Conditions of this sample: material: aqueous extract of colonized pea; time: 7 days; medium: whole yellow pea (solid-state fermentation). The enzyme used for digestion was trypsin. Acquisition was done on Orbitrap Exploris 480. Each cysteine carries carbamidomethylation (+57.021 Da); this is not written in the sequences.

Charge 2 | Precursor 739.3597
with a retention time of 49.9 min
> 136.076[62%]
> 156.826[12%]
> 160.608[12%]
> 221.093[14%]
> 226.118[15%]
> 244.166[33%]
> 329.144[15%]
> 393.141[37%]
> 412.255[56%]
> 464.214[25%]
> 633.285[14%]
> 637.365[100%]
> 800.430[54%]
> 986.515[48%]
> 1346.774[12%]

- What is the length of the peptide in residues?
  13 residues in total.

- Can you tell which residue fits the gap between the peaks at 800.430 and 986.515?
  A gap of 186.085 fits tryptophan (W), residue mass 186.079.

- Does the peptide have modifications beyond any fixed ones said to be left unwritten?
  No reportable modification.

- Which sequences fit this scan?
  YGGDVWYPQPAPK (0.99)

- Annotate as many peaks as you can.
  136.076: imm Y | 221.093: b2 | 226.118: internal PQ | 244.166: y2 | 329.144: internal GGDV | 393.141: b4 | 412.255: y4 | 637.365: y6 | 800.430: y7 | 986.515: y8

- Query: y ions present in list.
  y2, y4, y6, y7 and y8.

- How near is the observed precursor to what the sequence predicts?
  Computed m/z 739.3592, giving +0.7 ppm error.

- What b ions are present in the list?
  b2 and b4.

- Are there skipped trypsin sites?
  No site was missed.